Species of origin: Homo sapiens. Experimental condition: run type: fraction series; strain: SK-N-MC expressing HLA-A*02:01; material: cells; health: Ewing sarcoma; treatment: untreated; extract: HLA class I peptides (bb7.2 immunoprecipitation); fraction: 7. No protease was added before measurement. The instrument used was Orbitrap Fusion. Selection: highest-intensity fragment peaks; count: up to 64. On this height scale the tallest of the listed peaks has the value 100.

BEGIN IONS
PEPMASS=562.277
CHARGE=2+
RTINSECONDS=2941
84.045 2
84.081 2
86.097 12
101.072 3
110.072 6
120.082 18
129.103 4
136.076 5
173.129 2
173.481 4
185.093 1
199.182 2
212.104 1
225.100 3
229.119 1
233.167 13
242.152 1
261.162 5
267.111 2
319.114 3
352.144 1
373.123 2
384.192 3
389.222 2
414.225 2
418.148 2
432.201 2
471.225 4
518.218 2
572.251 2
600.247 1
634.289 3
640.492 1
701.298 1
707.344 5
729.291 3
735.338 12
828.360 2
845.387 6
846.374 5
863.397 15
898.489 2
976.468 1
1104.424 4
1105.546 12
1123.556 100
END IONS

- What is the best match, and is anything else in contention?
  FLQTYSHEV, probability 99%

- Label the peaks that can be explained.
  y(3) (384.192), y(4) (471.225), y(5) (634.289), y(6) (735.338), y(7) (863.397), y(7)++ (432.201), b(2) (261.162), b(3) (389.222), y(2)-H2O (229.119), y(7)-H2O (845.387), y(7)-NH3 (846.374), a(2) (233.167), precursor (1123.556), internal-SH (225.100), internal-LQ (242.152), internal-HE (267.111), imm E-H2O (84.045), imm L/I (86.097), imm Q (101.072), imm H (110.072), imm F (120.082), imm Y (136.076)

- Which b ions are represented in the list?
  b2 and b3.

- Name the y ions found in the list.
  y3, y4, y5, y6 and y7.

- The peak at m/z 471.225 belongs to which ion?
  m/z 471.225, ion y(4), the last 4 residues (SHEV), charge 1+.